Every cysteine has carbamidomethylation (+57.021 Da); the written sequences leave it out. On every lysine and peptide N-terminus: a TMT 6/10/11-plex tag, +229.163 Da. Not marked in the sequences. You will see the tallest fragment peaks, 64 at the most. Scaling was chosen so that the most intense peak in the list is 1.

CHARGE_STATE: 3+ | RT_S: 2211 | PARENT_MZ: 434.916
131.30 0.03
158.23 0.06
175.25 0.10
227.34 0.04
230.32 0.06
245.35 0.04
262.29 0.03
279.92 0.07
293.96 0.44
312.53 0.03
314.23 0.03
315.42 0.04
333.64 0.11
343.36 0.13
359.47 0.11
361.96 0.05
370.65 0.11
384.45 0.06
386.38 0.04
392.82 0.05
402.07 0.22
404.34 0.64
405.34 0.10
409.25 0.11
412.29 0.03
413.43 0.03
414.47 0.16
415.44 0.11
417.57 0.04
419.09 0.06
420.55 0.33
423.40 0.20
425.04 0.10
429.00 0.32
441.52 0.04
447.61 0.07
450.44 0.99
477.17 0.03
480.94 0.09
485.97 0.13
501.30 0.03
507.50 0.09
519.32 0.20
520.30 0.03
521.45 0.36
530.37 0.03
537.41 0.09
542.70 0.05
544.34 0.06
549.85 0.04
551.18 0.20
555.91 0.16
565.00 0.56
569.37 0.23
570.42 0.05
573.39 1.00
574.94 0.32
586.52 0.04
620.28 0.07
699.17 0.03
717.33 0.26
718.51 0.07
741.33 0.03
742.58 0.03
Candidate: ISRPTDAASR, 0.99
Modifications: only the fixed ones
Formula: C51[13C]4H96N17[15N]O18
Calculated mass: 1301.7255 Da
Share of listed intensity explained: 55%
From protein: Tenascin (PAPYR_951, A0ABQ8UT77)
Protein's organism: Paratrimastix pyriformis
Measured neutral mass: 1301.726 Da
Residues whose order the peaks leave open: S2-R3, P4-T5
What each peak is: 175.25 = y1, 262.29 = y2, 293.96 = b3^2, 343.36 = b1, 359.47 = y7^2, 386.38 = y4-H2O, 392.82 = b5^2, 404.34 = y4, 405.34 = y4 M+1, 429.00 = prec-H2O^3, 450.44 = b6^2, 480.94 = y9^2, 485.97 = b7^2, 501.30 = y5-H2O, 519.32 = y5, 520.30 = y5 M+1, 521.45 = b8^2, 555.91 = b9-H2O^2, 565.00 = b9^2, 569.37 = b3-NH3, 570.42 = b3-NH3 M+1, 586.52 = b3, 717.33 = y7, 718.51 = y7 M+1

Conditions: Organism of origin: Paratrimastix pyriformis. The sample: material: cells; tmt channels: differential centrifugation subcellular fractions (LOPIT). The digesting enzyme was trypsin. Spectra were recorded on Orbitrap Fusion using CID fragmentation. Low-resolution MS/MS; allow 0.5 m/z on fragment masses.